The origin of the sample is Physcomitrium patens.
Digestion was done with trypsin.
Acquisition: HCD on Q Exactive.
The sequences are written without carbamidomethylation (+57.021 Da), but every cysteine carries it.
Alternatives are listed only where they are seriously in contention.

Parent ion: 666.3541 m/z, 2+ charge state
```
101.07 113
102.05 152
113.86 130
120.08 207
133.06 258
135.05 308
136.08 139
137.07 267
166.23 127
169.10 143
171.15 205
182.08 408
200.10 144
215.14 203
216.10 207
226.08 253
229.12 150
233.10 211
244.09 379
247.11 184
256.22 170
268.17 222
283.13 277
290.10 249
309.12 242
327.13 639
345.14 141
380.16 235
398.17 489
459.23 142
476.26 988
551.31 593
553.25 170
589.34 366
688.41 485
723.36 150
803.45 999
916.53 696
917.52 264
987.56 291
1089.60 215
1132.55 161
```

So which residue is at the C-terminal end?
Arginine, R.

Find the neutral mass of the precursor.
The m/z less the proton mass (1.00728), all multiplied by 2, is 1330.694 Da.

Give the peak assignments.
803.45 y7, 476.26 y4, 916.53 y8, 327.13 b3-H2O, 398.17 b4-H2O, 688.41 y6, 244.09 b2, 589.34 y5, 987.56 y9, 226.08 b2-H2O, 120.08 imm. F, 216.10 a2, 102.05 a1, 229.12 internal LD, 459.23 y4-NH3, 345.14 b3

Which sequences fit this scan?
ENTALDVLPFGR (prob. 99%)

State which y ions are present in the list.
y4, y5, y6, y7, y8 and y9.

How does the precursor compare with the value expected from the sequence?
The calculated m/z equals 666.3513; accordingly, the error equals +4.2 ppm.